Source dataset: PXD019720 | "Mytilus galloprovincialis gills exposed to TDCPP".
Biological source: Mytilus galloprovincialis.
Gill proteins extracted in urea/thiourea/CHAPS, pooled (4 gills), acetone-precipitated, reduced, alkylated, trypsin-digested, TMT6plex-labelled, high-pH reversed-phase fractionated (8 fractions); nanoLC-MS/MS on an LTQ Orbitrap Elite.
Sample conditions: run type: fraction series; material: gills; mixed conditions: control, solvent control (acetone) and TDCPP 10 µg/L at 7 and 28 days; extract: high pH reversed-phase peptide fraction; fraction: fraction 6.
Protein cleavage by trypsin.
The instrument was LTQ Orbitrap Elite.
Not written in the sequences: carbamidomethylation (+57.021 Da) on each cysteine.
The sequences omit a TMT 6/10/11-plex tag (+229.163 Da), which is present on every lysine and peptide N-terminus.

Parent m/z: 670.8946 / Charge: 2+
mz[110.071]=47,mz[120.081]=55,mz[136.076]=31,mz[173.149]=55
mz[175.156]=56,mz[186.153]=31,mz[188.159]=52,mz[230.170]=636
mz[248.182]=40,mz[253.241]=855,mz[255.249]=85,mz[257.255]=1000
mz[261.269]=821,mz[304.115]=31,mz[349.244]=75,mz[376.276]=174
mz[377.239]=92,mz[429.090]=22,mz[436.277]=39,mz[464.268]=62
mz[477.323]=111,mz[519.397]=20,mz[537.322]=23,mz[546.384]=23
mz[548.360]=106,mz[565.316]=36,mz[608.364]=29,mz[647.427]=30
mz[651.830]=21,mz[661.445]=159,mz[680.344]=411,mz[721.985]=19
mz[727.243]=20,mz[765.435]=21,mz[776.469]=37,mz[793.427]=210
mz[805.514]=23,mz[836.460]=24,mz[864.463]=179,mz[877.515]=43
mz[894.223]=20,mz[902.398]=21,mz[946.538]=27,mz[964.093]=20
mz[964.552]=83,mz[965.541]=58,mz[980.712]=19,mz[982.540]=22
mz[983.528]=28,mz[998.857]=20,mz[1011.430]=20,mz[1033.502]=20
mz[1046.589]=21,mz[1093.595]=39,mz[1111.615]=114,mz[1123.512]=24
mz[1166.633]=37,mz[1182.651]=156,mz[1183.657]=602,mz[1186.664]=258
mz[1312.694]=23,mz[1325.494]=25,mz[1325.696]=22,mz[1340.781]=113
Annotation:
376.276  y1+ +K
477.323  y2+ +T
548.360  y3+ +A
661.445  y4+ +L
776.469  y5+ +D
877.515  y6+ +T
964.552  y7+ +S
377.239  b1+ +F
464.268  b2+ +S
565.316  b3+ +T
680.344  b4+ +D
793.427  b5+ +L
864.463  b6+ +A
946.538  y7-H2O+
349.244  a1+
436.277  a2+
537.322  a3+
765.435  a5+
1340.781  parent+
304.115  int STD
120.081  Imm-F
230.170  whole tag
Proposed peptides:
  FSTDLATK, 0.99
Modifications: only the fixed ones
Matched intensity: 36%
Backbone bonds with an ion: 7 of 7
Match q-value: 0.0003
From protein: Alpha-mannosidase (MGAL_10B028265, A0A8B6FCA2)
Protein's organism: Mytilus galloprovincialis
Residues the ladder does not order: none